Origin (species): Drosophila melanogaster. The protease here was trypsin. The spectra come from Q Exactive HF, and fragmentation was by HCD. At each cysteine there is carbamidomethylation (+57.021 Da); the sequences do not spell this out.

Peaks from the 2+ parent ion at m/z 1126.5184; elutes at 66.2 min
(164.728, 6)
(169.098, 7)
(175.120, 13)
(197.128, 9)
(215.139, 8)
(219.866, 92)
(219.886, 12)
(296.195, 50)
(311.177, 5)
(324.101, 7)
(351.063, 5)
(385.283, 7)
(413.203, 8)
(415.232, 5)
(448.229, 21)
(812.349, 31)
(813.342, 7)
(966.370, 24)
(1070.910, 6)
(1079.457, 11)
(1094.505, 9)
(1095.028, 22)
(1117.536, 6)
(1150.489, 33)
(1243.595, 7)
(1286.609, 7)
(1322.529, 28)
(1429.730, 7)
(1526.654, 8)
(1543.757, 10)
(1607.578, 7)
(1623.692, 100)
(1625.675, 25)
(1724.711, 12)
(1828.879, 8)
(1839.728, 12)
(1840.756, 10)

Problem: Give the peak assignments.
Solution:
- y1 +R, 175.12
- y3 +SW, 448.23
- y7, 966.37
- y8 +I, 1079.46
- y9 +A, 1150.49
- y11 +GD, 1322.53
- y13 +GF, 1526.65
- y14 +P, 1623.69
- y14 2+, 812.35
- y15 +T, 1724.71
- y16 +D, 1839.73
- b2 +LT, 215.14
- b2-H2O, 197.13
- b3-H2O, 296.20
- VDTP internal, 413.20

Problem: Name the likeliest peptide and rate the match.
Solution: LTVVDTPGFGDAINCEDSWR
Confidence in the match: confident, 99%
Also possible: none in contention

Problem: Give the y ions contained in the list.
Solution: y1, y3, y7, y8, y9, y11, y13, y14, y15 and y16.